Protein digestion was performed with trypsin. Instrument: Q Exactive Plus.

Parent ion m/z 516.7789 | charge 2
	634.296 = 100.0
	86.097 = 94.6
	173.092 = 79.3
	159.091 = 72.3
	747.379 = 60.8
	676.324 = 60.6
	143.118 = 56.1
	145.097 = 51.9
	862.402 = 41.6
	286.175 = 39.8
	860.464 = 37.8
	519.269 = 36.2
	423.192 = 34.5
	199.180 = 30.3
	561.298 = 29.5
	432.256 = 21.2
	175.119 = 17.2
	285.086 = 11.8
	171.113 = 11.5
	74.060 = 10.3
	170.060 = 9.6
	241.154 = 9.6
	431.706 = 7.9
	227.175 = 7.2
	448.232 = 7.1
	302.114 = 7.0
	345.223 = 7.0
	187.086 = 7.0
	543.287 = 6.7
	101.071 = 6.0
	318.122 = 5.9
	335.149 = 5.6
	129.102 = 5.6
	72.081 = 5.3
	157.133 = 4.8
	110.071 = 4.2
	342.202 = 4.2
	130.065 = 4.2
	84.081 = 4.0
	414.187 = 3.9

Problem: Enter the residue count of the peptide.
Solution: Number of residues: 9.

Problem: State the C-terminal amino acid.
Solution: R, that is, arginine.

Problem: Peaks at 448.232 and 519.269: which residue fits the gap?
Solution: The separation is 71.037, consistent with alanine (A) at residue mass 71.037.

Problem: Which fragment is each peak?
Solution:
* 74.060 = a1
* 86.097 = imm. L/I
* 145.097 = a2
* 173.092 = b2
* 175.119 = y1
* 199.180 = internal LI-CO
* 227.175 = internal LI
* 286.175 = b3
* 318.122 = y2-NH3
* 335.149 = y2
* 342.202 = internal LID
* 448.232 = y3
* 519.269 = y4
* 634.296 = y5
* 747.379 = y6
* 860.464 = y7

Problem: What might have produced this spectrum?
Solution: TALIDALC[Carbamidomethyl]R
ID confidence: secure, 99%

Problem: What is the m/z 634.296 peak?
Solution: Ion y5 is the peak at m/z 634.296: the last 5 residues (DALCR), charge 1+.

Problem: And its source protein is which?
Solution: Tripeptidyl-peptidase 2 (NEZAVI_LOCUS9684, A0A9P0HEE7), residues 1212 to 1220.

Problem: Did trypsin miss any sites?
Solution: Count: 0.